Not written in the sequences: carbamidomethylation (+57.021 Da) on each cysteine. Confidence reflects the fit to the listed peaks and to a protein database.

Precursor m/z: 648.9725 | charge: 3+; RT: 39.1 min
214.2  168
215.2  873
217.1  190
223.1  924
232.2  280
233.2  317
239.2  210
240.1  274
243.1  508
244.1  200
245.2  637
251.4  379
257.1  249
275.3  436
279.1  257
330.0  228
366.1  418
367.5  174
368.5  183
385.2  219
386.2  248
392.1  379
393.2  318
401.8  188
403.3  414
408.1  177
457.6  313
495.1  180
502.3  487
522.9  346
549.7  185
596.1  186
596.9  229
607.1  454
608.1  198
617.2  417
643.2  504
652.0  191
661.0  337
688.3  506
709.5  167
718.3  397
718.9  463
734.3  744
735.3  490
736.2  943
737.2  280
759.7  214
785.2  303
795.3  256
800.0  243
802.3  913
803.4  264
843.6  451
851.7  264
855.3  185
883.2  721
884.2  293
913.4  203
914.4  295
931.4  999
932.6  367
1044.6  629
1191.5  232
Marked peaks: y8 931.4 | y7 802.3 | y9 1044.6 | y6 688.3 | prec-H2O³⁺ 643.2 | y4 502.3 | y14²⁺ 843.6 | y2 275.3 | y5 617.2 | y3 403.3 | y12²⁺ 718.3 | y8 isotope 932.6 | y9²⁺ 522.9 | y11²⁺ 661.0 | a2 232.2 | y7 isotope 803.4 | y2-H2O 257.1 | y3-NH3 386.2 | y13²⁺ 800.0 | y10 1191.5 | b3-NH3 330.0 | y3-H2O 385.2 | y11-H2O²⁺ 652.0 | y7²⁺ 401.8 | y10²⁺ 596.1 | y12-H2O²⁺ 709.5
Call: QMSYDEFLENADVQKK, 0.99
PTMs: none
Monoisotopic mass: 1943.8935 Da
Share of listed intensity explained: 42%
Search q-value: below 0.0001
Protein's organism: Bacillus subtilis

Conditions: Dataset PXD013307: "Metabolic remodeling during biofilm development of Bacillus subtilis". The biological material was derived from Bacillus subtilis subsp. subtilis NCIB 3610 = ATCC 6051 = DSM 10. Recorded for this sample: strain: NCIB 3610; material: pellicle biofilm cells; time: 28 h. The proteins underwent trypsin digestion. Fragmentation used: HCD. Fragment m/z values are accurate only to about 0.5.